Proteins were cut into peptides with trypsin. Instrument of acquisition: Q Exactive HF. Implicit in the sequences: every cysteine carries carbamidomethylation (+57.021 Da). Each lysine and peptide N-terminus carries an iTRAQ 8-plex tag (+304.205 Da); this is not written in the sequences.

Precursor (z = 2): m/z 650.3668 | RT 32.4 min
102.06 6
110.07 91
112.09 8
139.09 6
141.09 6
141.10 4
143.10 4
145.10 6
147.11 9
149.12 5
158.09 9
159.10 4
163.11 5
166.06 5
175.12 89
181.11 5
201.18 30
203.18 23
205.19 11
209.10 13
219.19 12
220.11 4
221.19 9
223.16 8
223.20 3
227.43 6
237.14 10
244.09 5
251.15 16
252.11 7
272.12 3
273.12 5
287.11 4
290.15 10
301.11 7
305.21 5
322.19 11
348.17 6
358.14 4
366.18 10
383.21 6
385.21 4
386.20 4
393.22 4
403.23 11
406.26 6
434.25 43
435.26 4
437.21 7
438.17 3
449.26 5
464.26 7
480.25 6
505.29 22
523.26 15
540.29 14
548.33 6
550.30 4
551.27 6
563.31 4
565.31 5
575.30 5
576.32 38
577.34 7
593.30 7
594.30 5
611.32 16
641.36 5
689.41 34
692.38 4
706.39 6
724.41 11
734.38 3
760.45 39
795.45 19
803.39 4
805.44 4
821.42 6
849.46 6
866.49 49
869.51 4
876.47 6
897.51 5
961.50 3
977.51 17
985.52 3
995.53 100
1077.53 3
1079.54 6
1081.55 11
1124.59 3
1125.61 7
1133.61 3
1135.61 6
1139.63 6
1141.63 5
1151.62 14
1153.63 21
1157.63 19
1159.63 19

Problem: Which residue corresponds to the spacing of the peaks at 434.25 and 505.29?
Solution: The gap is 71.04, which matches alanine (A), residue mass 71.04.

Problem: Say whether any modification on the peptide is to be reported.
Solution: No, none.

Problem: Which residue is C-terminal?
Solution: The residue is arginine (R).

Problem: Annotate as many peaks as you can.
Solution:
- imm. E, 102.06
- imm. H, 110.07
- imm. R-NH3, 112.09
- y1-NH3, 158.09
- y1, 175.12
- int. AH-CO, 181.11
- int. AH, 209.10
- int. HL-CO, 223.16
- int. HL, 251.15
- y2-NH3, 273.12
- y2, 290.15
- int. LAH, 322.19
- int. HLD, 366.18
- y3-NH3, 386.20
- int. ALAH, 393.22
- y3, 403.23
- a1, 406.26
- b1, 434.25
- int. AHLD, 437.21
- b6^2, 449.26
- b2, 505.29
- y4-NH3, 523.26
- y4, 540.29
- a3, 548.33
- b8^2, 563.31
- b3, 576.32
- y5-H2O, 593.30
- y5-NH3, 594.30
- y5, 611.32
- parent-H2O^2, 641.36
- b4, 689.41
- y6-H2O, 706.39
- y6, 724.41
- b5, 760.45
- y7, 795.45
- y8-NH3, 849.46
- y8, 866.49
- a6, 869.51
- b6, 897.51
- b8, 1125.61

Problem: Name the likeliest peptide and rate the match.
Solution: EAALAHLDR [99%]

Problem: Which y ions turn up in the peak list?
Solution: y1, y2, y3, y4, y5, y6, y7 and y8.

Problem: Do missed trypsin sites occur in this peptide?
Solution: None.

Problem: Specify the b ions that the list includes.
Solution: b1, b2, b3, b4, b5, b6 and b8.